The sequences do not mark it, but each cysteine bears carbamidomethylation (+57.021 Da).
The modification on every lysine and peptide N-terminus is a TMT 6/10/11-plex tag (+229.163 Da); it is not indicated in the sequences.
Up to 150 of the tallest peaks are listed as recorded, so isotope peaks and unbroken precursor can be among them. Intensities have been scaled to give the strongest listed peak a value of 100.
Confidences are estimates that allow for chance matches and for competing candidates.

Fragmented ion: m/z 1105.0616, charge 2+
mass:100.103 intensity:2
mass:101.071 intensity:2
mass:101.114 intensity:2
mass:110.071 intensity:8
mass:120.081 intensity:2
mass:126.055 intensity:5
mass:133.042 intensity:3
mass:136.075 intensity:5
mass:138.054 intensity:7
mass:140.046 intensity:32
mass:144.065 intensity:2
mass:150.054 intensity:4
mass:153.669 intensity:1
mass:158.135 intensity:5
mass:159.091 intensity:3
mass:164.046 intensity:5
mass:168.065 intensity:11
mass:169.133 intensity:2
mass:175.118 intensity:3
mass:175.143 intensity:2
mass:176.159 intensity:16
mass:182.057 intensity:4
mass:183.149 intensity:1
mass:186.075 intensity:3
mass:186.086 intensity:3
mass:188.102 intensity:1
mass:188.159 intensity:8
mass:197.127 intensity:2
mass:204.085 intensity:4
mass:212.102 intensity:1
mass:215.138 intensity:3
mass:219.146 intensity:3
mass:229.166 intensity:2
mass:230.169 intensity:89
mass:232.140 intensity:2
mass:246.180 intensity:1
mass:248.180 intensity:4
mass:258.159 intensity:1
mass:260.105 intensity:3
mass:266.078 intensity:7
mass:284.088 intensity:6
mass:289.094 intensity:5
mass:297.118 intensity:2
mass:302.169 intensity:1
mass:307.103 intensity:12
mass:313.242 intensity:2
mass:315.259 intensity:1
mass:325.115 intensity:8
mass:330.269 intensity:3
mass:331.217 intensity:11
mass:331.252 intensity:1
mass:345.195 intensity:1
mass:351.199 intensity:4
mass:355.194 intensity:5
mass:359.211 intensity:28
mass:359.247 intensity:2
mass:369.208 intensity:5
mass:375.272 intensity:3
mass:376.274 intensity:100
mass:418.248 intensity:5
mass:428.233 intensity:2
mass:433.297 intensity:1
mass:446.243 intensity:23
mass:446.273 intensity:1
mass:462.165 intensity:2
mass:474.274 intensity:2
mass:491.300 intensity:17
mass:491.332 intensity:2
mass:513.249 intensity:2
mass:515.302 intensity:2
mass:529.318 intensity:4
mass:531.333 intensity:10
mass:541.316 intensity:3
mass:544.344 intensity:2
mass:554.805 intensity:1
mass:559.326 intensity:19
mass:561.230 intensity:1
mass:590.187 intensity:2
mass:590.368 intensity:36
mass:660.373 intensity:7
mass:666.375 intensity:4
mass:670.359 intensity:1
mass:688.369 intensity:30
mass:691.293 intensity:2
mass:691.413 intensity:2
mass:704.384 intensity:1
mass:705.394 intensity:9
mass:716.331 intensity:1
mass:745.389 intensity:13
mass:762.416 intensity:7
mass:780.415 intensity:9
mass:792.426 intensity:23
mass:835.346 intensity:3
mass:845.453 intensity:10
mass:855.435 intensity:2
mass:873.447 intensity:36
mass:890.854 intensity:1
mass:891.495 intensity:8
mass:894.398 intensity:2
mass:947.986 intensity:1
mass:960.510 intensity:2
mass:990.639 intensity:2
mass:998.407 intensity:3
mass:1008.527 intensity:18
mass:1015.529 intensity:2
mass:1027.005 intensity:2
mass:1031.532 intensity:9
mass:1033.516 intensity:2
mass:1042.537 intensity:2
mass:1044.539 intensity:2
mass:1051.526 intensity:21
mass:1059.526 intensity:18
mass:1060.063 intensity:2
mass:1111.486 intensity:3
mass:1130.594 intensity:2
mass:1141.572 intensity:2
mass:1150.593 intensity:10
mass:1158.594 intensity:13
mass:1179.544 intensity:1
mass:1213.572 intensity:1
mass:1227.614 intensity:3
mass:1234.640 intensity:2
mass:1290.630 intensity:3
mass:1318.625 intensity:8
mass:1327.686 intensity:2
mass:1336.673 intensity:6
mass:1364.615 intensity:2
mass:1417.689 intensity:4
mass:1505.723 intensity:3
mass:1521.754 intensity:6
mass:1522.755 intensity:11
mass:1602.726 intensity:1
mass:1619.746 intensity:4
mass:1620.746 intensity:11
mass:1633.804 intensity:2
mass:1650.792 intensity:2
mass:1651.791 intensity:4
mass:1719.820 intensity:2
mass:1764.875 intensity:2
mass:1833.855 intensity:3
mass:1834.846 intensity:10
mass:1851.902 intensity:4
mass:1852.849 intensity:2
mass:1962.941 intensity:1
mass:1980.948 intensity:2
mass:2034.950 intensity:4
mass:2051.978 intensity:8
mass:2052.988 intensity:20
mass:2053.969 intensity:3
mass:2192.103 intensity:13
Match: ESLEGQWVCVSDVDK
Confidence in the match: confident
Could also be: none
Error: -2.3 ppm
Backbone bonds with an ion: 14 of 14
From protein: Protein SEC13 homolog (NEMVEDRAFT_v1g243846, A7S9W6)
Location: 290-304
Neutral mass: 2208.109 Da
Identified fragments: y1 376.274, y2 491.300, y3 590.368, y4 705.394, y5 792.426, y6 891.495, y7 1051.526, y8 1150.593, y9 1336.673, y11 1521.754, y12 1650.792, b1 359.211, b2 446.243, b3 559.326, b4 688.369, b5 745.389, b6 873.447, b7 1059.526, b8 1158.594, b9 1318.625, b10 1417.689, b12 1619.746, b14 1833.855, y1-NH3 359.247, y2-NH3 474.274, y7-H2O 1033.516, b2-H2O 428.233, b3-H2O 541.316, b4-H2O 670.359, b6-H2O 855.435, b8-NH3 1141.572, b12-NH3 1602.726, a1 331.217, a2 418.248, a3 531.333, a4 660.373, a6 845.453, a7 1031.532, a8 1130.594, a9 1290.630, int(GQ) 186.086, int(VC) 260.105, int(CVSD) 462.165, immonium Q 101.071, immonium C(cam) 133.042, immonium W 159.091, tag ion 230.169

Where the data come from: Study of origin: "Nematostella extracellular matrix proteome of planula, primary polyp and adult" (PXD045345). The material is from Nematostella vectensis. Recorded for this sample: material: decellularized mesoglea (extracellular matrix). Peptides were generated by digestion with trypsin. Instrument: Q Exactive.